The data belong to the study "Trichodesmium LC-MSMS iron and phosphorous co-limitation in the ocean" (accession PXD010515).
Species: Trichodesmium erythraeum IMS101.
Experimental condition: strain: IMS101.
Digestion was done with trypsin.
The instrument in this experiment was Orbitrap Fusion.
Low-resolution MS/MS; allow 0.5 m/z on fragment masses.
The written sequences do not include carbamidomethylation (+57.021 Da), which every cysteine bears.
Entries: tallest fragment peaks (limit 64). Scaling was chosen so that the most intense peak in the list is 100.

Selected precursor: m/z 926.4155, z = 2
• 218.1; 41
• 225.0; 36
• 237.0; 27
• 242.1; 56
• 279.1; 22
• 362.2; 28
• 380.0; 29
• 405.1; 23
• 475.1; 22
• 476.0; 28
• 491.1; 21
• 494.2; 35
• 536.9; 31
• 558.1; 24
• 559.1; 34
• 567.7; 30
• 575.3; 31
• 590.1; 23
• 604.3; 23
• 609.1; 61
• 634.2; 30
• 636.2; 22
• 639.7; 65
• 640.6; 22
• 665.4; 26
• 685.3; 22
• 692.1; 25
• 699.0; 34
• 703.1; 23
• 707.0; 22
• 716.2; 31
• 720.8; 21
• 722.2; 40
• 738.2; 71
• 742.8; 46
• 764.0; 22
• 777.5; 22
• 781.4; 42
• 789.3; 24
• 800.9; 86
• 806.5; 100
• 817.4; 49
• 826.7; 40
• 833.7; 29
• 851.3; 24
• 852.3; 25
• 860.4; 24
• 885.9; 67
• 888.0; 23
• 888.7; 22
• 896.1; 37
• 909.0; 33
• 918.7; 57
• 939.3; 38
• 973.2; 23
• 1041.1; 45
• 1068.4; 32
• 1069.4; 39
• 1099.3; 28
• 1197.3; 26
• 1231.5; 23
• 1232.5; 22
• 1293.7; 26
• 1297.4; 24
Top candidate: IQYDTYESNEDLYAK
Confidence in the match: 99%
PTMs: none | Theoretical neutral mass: 1850.8210 Da | Mass error: -2.5 ppm | Matched intensity: 20% | Bonds covered: 9 of 14 | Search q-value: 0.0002 | Protein match: Extracellular solute-binding protein, family 1 (Tery_2816, Q110T2) | Precursor neutral mass: 1850.816 Da
Fragment ions: y2 (218.1), b2-NH3 (225.0), b2 (242.1), b3 (405.1), y4 (494.2), b5-NH3 (604.3), y6 (738.2), y7 (852.3), y8 (939.3), y9 (1068.4), y10 (1231.5), y10 M+1 (1232.5)